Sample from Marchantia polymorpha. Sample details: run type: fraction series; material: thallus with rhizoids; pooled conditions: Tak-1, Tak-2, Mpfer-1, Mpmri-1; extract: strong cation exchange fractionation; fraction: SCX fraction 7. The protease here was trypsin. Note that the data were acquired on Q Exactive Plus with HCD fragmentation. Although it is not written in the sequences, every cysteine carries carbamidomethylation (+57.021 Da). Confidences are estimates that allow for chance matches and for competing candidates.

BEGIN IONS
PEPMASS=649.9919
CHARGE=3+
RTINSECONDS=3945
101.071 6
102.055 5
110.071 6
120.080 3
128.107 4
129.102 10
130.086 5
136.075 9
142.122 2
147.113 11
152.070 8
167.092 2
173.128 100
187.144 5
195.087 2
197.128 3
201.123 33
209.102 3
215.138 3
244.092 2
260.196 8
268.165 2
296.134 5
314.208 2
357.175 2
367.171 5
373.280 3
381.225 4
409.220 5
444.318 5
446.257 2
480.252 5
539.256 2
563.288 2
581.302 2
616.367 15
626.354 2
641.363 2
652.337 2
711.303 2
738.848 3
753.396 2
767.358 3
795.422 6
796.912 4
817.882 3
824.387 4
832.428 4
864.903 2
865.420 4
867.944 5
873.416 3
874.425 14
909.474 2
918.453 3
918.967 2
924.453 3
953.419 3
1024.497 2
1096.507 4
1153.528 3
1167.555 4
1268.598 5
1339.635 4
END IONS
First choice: unidentified